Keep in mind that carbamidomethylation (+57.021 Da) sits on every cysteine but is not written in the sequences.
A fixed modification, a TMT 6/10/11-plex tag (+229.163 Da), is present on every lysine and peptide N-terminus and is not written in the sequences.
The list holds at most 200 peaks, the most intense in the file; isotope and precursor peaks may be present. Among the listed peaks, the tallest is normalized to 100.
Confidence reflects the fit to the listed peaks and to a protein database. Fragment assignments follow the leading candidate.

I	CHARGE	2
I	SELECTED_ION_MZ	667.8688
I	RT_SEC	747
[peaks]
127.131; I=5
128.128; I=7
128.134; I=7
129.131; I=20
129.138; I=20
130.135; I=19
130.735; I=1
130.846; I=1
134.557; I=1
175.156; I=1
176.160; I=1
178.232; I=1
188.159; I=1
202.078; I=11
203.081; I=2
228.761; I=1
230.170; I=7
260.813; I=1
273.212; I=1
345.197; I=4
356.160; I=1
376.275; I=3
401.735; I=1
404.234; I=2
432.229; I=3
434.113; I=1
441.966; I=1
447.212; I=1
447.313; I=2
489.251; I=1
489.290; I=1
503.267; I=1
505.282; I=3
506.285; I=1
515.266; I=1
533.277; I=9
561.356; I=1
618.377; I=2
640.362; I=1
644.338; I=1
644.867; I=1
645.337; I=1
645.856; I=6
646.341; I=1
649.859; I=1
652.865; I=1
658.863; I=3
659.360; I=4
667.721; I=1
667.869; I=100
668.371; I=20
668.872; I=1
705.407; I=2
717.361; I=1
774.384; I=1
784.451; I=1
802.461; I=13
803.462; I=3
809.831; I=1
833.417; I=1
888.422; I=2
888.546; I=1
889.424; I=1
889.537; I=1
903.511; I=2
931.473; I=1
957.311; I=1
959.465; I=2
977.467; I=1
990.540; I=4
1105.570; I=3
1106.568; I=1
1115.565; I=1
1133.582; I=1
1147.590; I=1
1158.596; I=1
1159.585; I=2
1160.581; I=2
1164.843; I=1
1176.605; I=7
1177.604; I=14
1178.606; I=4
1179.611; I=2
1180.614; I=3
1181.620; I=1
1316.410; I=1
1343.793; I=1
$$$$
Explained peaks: tag reporter at 127.131; tag reporter at 128.128; tag reporter at 128.134; tag reporter at 129.131; tag reporter at 129.138; tag reporter at 130.135; cleaved tag at 230.170; b1 at 345.197; PSGN internal at 356.160; y1 at 376.275; y6^2 at 401.735; a2 at 404.234; b2 at 432.229; y2 at 447.313; a3 at 505.282; a3 M+1 at 506.285; b3-H2O at 515.266; b3 at 533.277; y3 at 561.356; y4 at 618.377; precursor-H2O^2 at 658.863; precursor-NH3^2 at 659.360; precursor^2 at 667.869; precursor^2 M+1 at 668.371; precursor^2 M+2 at 668.872; y5 at 705.407; b5 at 717.361; b6 at 774.384; y6-H2O at 784.451; y6 at 802.461; y6 M+1 at 803.462; b7 at 888.422; b7 M+1 at 889.424; y7 at 903.511; a8 at 931.473; b8 at 959.465; y8 at 990.540
Best match: DSTPSGNAK - secure
Elemental formula: C50[13C]8H97N13[15N]2O20
Intensity explained: 77%
Cleavages seen: 8 of 8
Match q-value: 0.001
Measured neutral mass: 1333.723 Da
Residues whose order the peaks leave open: none

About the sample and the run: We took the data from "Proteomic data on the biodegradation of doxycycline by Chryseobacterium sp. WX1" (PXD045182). The sample analysed here came from Chryseobacterium sp. P567. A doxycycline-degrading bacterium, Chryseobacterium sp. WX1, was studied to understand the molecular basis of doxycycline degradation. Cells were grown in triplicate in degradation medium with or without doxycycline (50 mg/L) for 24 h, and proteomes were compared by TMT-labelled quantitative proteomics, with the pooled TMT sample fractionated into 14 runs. Experimental condition: strain: WX1; material: cells; time: 24 h; medium: doxycycline degradation medium. Enzyme used for proteolysis: trypsin. Which instrument and fragmentation? Orbitrap Exploris 480 and HCD.